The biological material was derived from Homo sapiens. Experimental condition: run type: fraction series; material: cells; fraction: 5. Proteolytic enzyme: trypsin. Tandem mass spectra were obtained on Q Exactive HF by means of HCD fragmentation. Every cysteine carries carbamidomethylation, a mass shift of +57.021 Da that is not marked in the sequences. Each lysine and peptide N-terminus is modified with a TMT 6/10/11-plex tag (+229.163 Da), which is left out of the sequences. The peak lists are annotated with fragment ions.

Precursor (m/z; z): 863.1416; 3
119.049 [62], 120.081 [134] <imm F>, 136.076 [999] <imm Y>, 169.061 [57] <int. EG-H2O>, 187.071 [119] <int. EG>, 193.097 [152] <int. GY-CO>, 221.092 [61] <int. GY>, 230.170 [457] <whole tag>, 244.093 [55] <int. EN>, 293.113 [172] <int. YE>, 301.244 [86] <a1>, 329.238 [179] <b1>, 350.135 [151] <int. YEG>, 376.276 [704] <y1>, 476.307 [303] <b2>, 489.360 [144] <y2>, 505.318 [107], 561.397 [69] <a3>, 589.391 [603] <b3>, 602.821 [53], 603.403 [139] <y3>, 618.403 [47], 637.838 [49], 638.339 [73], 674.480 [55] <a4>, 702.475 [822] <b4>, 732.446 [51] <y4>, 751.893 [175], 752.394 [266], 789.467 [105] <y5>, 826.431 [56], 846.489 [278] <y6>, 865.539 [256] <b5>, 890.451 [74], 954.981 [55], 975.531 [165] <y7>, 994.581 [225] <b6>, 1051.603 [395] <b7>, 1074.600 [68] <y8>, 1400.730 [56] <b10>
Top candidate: VFLIYEGYEGLVEGGENIK 99%
Modifications: only the fixed ones
Theoretical neutral mass: 2586.3987 Da
Share of listed intensity explained: 87%
Backbone bonds with an ion: 16 of 18
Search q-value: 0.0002
Protein's organism: Homo sapiens
Observed mass: 2586.403 Da
Residues the ladder does not order: Y8-G10